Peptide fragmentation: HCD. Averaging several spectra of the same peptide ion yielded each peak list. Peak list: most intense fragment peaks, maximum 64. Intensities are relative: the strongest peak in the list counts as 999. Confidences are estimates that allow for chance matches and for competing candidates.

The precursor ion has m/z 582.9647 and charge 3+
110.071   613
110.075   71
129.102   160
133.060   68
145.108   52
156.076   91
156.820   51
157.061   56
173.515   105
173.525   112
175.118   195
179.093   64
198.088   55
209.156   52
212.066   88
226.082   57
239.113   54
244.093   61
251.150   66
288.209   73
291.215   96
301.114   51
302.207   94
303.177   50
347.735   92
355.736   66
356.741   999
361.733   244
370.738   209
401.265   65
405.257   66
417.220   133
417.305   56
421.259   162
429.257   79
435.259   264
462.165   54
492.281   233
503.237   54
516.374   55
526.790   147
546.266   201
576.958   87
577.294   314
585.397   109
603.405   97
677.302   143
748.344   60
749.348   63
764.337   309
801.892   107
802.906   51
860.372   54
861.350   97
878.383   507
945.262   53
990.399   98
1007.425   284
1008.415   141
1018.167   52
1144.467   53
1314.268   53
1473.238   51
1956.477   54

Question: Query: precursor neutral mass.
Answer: By the relation M = (m/z − 1.00728) × 3, M is 1745.872 Da.

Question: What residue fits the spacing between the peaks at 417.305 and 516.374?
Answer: The residue mass of valine (V) is 99.068, which matches the gap of 99.069.

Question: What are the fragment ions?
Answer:
mz,ion
175.118,y1
303.177,y2
417.220,y3
546.266,y4
677.302,y5
764.337,y6
878.383,y7
1007.425,y8
1144.467,y9
417.305,b1
209.156,b1²⁺
516.374,b2
603.405,b3
302.207,b3²⁺
370.738,b4²⁺
435.259,b5²⁺
492.281,b6²⁺
860.372,y7-H2O
861.350,y7-NH3
990.399,y8-NH3
585.397,b3-H2O
361.733,b4-H2O²⁺
526.790,b7-H2O²⁺
576.958,precursor-H2O³⁺
577.294,precursor-NH3³⁺
226.082,internal EN-H2O
244.093,internal EN
462.165,internal ENSM
110.071,imm. H
145.108,cleaved tag
1008.415,y8 isotope

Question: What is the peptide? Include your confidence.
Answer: [iTRAQ4plex]-K[iTRAQ4plex]VSHENSMENQR
Match confidence: confident
Competing matches: nothing close

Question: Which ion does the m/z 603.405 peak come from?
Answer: The m/z 603.405 peak is b3, meaning the first 3 residues (KVS), charge 1+.

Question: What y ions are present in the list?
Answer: y1, y2, y3, y4, y5, y6, y7, y8 and y9.